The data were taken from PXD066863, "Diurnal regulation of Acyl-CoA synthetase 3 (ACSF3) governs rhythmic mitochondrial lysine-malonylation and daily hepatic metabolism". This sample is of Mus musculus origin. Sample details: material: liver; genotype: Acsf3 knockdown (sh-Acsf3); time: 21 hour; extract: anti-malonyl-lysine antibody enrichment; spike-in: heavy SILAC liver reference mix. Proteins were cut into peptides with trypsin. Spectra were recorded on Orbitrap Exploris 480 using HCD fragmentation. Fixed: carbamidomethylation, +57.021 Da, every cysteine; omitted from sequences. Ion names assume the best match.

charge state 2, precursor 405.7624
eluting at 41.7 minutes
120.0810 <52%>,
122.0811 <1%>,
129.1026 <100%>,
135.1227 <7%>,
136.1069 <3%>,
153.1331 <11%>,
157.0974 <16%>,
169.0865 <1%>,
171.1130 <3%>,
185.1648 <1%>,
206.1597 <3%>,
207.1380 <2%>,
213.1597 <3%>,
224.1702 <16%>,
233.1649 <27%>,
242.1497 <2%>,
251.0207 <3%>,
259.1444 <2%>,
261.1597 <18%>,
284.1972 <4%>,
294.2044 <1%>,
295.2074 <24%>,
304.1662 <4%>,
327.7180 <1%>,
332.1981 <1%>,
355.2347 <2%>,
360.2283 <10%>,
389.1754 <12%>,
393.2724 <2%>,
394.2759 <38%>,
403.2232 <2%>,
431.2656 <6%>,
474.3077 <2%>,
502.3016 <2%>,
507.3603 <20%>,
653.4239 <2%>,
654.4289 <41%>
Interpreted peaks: 153.1331 (y1); 224.1702 (y2); 295.2074 (y3); 394.2759 (y4); 507.3603 (y5); 654.4289 (y6); 327.7180 (y6(2+)); 157.0974 (b2); 304.1662 (b3); 135.1227 (y1-18); 136.1069 (y1-17); 206.1597 (y2-18); 129.1026 (a2); 171.1130 (int VA); 185.1648 (int IV-28); 213.1597 (int IV); 233.1649 (int FI-28); 242.1497 (int VAA); 261.1597 (int FI); 284.1972 (int IVA); 355.2347 (int IVAA); 360.2283 (int VFI); 431.2656 (int FIVA); 120.0810 (F immonium)
Putative peptide: GVFIVAAK(+6) [99%]
PTMs: a heavy SILAC label on K8; Formula: C33[13C]6H65N9O9; Theoretical neutral mass: 809.5107 Da; Backbone bonds with an ion: 6 of 7; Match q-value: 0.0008; Source protein: 3-ketoacyl-CoA thiolase, mitochondrial (Acaa2, Q8BWT1); Residues whose order the peaks leave open: G1-V2